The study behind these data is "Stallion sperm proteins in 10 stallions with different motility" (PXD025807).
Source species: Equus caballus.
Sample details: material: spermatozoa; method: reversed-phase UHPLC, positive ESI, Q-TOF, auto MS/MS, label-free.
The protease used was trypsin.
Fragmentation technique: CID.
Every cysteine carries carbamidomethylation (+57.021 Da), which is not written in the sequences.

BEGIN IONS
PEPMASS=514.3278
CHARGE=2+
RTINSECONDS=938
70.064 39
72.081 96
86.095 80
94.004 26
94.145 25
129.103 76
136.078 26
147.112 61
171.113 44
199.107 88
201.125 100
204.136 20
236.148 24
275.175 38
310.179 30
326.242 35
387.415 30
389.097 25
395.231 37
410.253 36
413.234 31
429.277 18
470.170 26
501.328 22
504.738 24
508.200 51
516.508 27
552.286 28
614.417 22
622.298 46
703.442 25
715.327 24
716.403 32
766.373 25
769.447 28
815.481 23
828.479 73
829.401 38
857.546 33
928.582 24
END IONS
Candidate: VADKIQLIK
How sure: secure, 98%
Formula: C47H86N12O13
Calculated mass: 1026.6437 Da
Precursor error: -2.6 ppm
Intensity explained: 35%
Backbone bonds with an ion: 4 of 8
Protein: Phosphoglycerate kinase 2 (PGK2, Q8MIF7)
Protein's organism: Equus caballus
Residues the ladder does not order: D3-K4, I5-I8
Marked peaks:
72.081	immonium V
86.095	immonium L/I
129.103	y1-H2O
147.112	y1
171.113	b2
199.107	b4-NH3++
429.277	y7++
614.417	y5
857.546	y7
928.582	y8